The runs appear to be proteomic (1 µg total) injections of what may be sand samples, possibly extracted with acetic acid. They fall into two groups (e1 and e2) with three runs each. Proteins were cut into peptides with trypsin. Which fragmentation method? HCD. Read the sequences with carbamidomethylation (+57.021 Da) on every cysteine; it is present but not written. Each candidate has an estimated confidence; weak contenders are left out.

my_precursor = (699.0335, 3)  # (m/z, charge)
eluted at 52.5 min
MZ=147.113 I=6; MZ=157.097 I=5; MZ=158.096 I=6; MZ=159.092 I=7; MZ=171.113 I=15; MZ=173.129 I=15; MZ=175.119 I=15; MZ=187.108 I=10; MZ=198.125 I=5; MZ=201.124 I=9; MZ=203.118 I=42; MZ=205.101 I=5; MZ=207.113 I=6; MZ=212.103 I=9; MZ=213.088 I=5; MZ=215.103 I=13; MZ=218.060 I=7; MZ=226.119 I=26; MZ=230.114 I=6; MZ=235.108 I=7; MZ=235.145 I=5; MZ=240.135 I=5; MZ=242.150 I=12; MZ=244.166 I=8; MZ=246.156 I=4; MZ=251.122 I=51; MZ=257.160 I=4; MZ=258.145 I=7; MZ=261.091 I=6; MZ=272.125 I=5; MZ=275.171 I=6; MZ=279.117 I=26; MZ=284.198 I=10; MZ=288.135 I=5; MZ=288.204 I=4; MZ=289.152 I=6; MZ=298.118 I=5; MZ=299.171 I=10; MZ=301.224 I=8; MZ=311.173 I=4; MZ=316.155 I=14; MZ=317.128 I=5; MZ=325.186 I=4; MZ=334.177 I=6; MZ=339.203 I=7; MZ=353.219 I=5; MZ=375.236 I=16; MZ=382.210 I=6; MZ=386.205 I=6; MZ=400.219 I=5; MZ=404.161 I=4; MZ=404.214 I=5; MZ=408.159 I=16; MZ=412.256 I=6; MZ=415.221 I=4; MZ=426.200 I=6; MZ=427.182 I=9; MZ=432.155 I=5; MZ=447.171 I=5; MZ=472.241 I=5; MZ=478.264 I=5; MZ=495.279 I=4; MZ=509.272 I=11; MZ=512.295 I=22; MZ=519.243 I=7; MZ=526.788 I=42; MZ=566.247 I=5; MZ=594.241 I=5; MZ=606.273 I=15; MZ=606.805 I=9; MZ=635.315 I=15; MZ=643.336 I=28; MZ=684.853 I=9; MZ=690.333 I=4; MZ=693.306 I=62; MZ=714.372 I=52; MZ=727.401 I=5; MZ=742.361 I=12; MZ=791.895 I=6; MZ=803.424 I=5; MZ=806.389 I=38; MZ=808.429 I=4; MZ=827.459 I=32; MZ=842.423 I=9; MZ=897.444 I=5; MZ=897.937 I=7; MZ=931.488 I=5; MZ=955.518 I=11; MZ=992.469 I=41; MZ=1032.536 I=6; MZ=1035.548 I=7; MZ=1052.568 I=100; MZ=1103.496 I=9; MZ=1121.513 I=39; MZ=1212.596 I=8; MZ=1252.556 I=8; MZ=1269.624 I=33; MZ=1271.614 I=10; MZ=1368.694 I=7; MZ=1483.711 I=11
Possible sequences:
1) LGLQTVDVGCPQLAMHSIR - firm
Elemental formula: C89H151N27O27S2
Intensity explained: 43%
Neutral mass: 2094.079 Da
Fragment ions: 171.11 -> b(2), 175.12 -> y(1), 272.13 -> int(DVG), 284.20 -> b(3), 288.20 -> y(2), 299.17 -> int(GLQ), 317.13 -> int(VGC), 339.20 -> int(PQL), 375.24 -> y(3), 400.22 -> int(GLQT), 412.26 -> b(4), 415.22 -> int(TVDV), 432.16 -> int(DVGC), 478.26 -> y(8)++, 512.30 -> y(4), 526.79 -> y(9)++, 606.81 -> y(10)++, 635.32 -> y(11)++, 643.34 -> y(5), 684.85 -> y(12)++, 714.37 -> y(6), 727.40 -> b(7), 742.36 -> y(13)++, 791.90 -> y(14)++, 827.46 -> y(7), 842.42 -> y(15)++, 897.44 -> y(16)-H2O++, 897.94 -> y(16)-NH3++, 955.52 -> y(8), 1035.55 -> y(9)-NH3, 1052.57 -> y(9), 1212.60 -> y(10), 1269.62 -> y(11), 1368.69 -> y(12), 1483.71 -> y(13)